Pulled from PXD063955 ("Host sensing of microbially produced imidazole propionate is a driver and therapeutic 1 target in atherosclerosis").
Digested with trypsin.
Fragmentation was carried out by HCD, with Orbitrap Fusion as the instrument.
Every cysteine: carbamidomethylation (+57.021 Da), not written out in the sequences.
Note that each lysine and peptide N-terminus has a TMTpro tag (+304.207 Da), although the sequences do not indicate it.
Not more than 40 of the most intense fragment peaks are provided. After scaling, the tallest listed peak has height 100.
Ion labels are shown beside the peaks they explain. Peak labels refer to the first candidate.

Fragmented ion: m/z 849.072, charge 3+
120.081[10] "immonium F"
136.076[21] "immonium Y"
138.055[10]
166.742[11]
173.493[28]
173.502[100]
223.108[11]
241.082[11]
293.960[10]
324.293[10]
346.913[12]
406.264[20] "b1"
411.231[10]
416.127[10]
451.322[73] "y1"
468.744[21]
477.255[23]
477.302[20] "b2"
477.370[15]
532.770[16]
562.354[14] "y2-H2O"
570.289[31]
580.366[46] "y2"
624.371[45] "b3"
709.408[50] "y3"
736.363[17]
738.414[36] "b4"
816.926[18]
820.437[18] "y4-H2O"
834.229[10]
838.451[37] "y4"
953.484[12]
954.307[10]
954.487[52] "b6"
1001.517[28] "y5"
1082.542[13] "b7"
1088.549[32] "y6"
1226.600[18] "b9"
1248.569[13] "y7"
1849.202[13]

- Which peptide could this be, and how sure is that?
  TAFNTDQGSACSYEEEK
Certainty: 99%

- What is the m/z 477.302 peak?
  m/z 477.302 = b2; the first 2 residues (TA), charge 1+.

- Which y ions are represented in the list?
  y1, y2, y3, y4, y5, y6 and y7.